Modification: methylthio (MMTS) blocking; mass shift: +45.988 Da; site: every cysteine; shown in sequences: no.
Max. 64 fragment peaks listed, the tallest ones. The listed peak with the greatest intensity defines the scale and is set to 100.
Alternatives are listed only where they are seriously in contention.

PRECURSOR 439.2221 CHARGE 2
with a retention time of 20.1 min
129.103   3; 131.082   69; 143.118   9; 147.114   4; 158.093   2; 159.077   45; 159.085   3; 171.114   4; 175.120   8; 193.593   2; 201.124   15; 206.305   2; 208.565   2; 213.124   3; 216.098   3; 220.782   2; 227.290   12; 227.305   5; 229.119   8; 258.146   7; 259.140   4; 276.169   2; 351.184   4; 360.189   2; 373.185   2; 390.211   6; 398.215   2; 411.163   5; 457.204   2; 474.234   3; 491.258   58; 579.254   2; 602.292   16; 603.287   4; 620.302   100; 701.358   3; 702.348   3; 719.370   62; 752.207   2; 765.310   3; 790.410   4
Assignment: SAVETNTR
Confidence in the match: almost certain, 99%
Mods: none | Calculated monoisotopic mass: 876.4301 Da | Precursor error: -0.5 ppm | Intensity explained: 88% | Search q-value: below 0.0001 | Observed mass: 876.430 Da
Identified fragments: 131.082 -> a2, 143.118 -> int AV-CO, 158.093 -> y1-NH3, 159.077 -> b2, 171.114 -> int AV, 175.120 -> y1, 201.124 -> int VE-CO, 216.098 -> int TN, 229.119 -> int VE, 258.146 -> b3, 259.140 -> y2-NH3, 276.169 -> y2, 351.184 -> y6-H2O(2+), 360.189 -> y6(2+), 373.185 -> y3-NH3, 390.211 -> y3, 474.234 -> y4-NH3, 491.258 -> y4, 602.292 -> y5-H2O, 620.302 -> y5, 701.358 -> y6-H2O, 702.348 -> y6-NH3, 719.370 -> y6, 790.410 -> y7

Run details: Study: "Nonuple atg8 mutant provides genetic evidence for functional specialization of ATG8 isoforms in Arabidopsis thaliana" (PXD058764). Sample species: Arabidopsis thaliana. Seedlings in ½ MS or nitrogen-free ½ MS overnight, 50 µM biotin 1 h; streptavidin pull-down, on-bead trypsin digestion; nanoLC C18 120 min gradient, Orbitrap Exploris 480 DDA with FAIMS (CV −45/−60/−75 V). The sample was digested using trypsin. Instrument: Orbitrap Exploris 480; fragmentation: HCD.